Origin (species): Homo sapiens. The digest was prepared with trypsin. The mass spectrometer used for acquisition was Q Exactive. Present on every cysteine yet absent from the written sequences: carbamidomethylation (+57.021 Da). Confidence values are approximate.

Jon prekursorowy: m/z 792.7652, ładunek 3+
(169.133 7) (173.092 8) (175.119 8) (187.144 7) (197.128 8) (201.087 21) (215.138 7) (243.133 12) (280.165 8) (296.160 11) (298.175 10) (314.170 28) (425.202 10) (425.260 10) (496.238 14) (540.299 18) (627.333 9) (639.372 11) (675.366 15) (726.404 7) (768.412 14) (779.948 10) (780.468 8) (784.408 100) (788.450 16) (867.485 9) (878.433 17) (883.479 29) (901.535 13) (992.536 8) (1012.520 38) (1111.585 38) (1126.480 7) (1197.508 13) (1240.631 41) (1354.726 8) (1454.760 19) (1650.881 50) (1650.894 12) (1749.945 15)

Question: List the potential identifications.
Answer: EALEALVPVTIEVEVPFDLHR 0.99

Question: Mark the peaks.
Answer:
* 169.133 = internal VP-CO
* 173.092 = a2
* 175.119 = y1
* 187.144 = internal TI-CO
* 197.128 = internal VP
* 201.087 = b2
* 215.138 = internal TI
* 243.133 = internal LE
* 280.165 = internal PVT-H2O
* 296.160 = b3-H2O
* 298.175 = internal PVT
* 314.170 = b3
* 425.202 = b4-H2O
* 425.260 = y3
* 496.238 = b5-H2O
* 540.299 = internal PVTIE
* 627.333 = b6
* 639.372 = internal PVTIEV
* 726.404 = b7
* 768.412 = y13-H2O²⁺
* 784.408 = y6
* 883.479 = y7
* 1012.520 = y8
* 1111.585 = y9
* 1240.631 = y10
* 1454.760 = y12
* 1650.881 = y14
* 1749.945 = y15

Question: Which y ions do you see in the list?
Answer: y1, y3, y6, y7, y8, y9, y10, y12, y14 and y15.

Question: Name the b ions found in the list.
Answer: b2, b3, b6 and b7.